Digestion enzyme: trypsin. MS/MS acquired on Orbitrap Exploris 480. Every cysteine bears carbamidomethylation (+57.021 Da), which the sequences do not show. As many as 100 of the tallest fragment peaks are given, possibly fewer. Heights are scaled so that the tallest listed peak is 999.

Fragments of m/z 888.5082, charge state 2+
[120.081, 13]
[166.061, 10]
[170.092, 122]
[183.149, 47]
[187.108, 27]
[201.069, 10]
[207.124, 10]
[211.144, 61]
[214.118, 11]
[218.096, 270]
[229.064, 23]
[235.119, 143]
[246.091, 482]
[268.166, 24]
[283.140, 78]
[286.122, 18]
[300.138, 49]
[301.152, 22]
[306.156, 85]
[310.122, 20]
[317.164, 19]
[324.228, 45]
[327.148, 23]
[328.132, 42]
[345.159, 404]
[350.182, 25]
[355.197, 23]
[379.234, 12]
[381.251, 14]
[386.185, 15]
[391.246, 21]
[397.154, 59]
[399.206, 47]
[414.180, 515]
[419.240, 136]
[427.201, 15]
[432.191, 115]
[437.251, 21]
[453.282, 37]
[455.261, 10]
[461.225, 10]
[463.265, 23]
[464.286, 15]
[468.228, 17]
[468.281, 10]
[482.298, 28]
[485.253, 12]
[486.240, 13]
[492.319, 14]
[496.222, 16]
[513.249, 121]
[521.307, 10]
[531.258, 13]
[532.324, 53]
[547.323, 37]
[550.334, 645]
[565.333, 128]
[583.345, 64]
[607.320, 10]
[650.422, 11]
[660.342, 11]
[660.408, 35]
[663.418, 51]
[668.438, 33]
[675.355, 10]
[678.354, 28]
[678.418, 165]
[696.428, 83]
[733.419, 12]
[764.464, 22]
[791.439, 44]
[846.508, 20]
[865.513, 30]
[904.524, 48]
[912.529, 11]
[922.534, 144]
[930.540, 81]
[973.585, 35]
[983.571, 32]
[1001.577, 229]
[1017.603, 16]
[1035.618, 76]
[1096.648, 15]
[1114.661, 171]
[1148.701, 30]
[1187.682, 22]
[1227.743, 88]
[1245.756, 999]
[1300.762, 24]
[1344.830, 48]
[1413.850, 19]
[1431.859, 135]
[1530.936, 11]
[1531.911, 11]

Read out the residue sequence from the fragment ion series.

Precursor (2+) at m/z 888.5082: neutral mass 1775.002 Da.

Here is the y series, read from the C-terminus and starting from water plus a proton (19.018):
y 453.282: +434.264 = a stretch of undetermined residues
y 550.334: +97.052 = P
y 663.418: +113.084 = L/I
y 764.464: +101.046 = T
y 865.513: +101.049 = T
y 922.534: +57.021 = G
y 1035.618: +113.084 = L/I
y 1148.701: +113.083 = L/I
y 1245.756: +97.055 = P
y 1344.830: +99.074 = V
y 1431.859: +87.029 = S
y 1530.936: +99.077 = V
Remaining mass between the last y ion and MH+: 245.07 = maybe M + N; order not shown

Reading from the N-terminal end, the b series starts at a proton (1.007):
b2 246.091: +245.084 = maybe M + N; order not shown
b3 345.159: +99.068 = V
b4 432.191: +87.032 = S
b5 531.258: +99.067 = V

These steps get as far as <245.084>VSVPLLGTTLP<434.264>, leaving the gaps open. Any L could be I.

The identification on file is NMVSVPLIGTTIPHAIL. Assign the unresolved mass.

NM accounts for the 245.084 gap (calc. 245.083).
HAIL accounts for the 434.264 gap (calc. 434.264).
The peptide's calculated mass is 1775.002 Da.

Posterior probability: 99%
Peak labels: 183.149 = int. PL-CO | 187.108 = int. VS | 207.124 = int. PH-CO | 211.144 = int. PL | 218.096 = a2 | 229.064 = b2-NH3 | 235.119 = int. PH | 246.091 = b2 | 306.156 = int. PHA | 317.164 = a3 | 324.228 = int. PLI | 327.148 = b3-H2O | 328.132 = b3-NH3 | 345.159 = b3 | 381.251 = int. PLIG | 414.180 = b4-H2O | 419.240 = int. IPHA | 432.191 = b4 | 453.282 = y4 | 482.298 = int. PLIGT | 513.249 = b5-H2O | 531.258 = b5 | 550.334 = y5 | 583.345 = int. PLIGTT | 663.418 = y6 | 764.464 = y7 | 865.513 = y8 | 904.524 = y9-H2O | 922.534 = y9 | 1017.603 = y10-H2O | 1035.618 = y10 | 1148.701 = y11 | 1227.743 = y12-H2O | 1245.756 = y12 | 1344.830 = y13 | 1413.850 = y14-H2O | 1431.859 = y14 | 1530.936 = y15